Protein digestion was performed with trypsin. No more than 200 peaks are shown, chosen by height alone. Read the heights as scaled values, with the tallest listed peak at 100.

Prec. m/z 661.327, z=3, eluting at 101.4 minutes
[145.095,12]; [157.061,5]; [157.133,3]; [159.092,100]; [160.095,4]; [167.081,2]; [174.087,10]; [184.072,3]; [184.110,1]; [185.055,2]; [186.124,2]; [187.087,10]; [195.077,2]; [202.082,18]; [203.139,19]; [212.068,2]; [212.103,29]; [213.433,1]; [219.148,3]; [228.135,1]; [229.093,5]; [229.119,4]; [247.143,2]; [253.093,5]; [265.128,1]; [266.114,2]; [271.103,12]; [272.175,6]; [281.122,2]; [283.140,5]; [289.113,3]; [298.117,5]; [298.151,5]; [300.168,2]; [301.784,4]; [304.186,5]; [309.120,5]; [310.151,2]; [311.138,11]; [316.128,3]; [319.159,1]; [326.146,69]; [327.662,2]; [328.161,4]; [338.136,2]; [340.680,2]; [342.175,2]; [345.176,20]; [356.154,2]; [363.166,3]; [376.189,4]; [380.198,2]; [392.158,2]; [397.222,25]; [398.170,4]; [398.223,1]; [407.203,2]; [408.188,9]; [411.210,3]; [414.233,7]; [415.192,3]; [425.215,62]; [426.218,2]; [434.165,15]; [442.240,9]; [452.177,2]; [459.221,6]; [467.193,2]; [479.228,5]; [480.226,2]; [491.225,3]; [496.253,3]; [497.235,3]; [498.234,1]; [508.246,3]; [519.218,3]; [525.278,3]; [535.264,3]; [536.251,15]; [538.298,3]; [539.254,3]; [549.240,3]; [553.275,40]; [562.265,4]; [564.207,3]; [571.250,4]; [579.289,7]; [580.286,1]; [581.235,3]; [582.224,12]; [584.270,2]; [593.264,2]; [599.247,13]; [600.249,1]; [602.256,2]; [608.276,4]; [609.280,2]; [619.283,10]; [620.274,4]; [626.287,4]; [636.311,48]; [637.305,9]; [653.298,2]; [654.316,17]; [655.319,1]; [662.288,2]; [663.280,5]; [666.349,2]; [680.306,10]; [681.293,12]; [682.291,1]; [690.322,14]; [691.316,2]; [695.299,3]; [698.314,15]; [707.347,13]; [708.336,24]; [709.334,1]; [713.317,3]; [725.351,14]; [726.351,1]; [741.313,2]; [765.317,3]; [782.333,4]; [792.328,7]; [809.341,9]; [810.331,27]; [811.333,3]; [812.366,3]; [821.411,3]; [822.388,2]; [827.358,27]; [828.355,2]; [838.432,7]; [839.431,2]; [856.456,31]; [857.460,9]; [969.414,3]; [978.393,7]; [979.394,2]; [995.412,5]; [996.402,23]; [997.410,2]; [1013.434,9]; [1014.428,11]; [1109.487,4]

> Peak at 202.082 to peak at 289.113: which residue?
The gap is 87.031, which matches serine (S), residue mass 87.032.

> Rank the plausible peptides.
#1 NSSYFVEWIPNNVQTAL (prob. 99%)

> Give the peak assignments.
203.139: y2 +AL, 304.186: y3 +T, 856.456: y8, 202.082: b2 +NS, 289.113: b3 +S, 452.177: b4 +Y, 599.247: b5 +F, 698.314: b6 +V, 827.358: b7 +E, 1013.434: b8 +W, 414.233: y4-H2O, 838.432: y8-H2O, 184.072: b2-H2O, 185.055: b2-NH3, 271.103: b3-H2O, 434.165: b4-H2O, 581.235: b5-H2O, 582.224: b5-NH3, 680.306: b6-H2O, 681.293: b6-NH3, 809.341: b7-H2O, 810.331: b7-NH3, 995.412: b8-H2O, 996.402: b8-NH3, 1109.487: b9-NH3, 174.087: a2, 571.250: a5, 326.146: int PNN, 328.161: int NNV, 338.136: int SSY, 342.175: int NVQ, 376.189: int FVE, 397.222: int WIP, 398.170: int SYF, 425.215: int PNNV, 497.235: int SYFV, 539.254: int YFVE, 553.275: int PNNVQ, 562.265: int FVEW, 654.316: int PNNVQT, 159.092: imm(W), 160.095: imm(W) isotope, 398.223: int WIP isotope, 426.218: int PNNV isotope, 498.234: int SYFV isotope, 600.249: b5 isotope, 655.319: int PNNVQT isotope, 682.291: b6-NH3 isotope, 811.333: b7-NH3 isotope, 828.355: b7 isotope, 839.431: y8-H2O isotope, 857.460: y8 isotope, 997.410: b8-NH3 isotope

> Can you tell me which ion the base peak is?
m/z: 159.092 | Ion: imm(W) | Description: the immonium ion of tryptophan

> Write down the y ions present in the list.
y2, y3 and y8.

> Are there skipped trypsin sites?
No site was missed.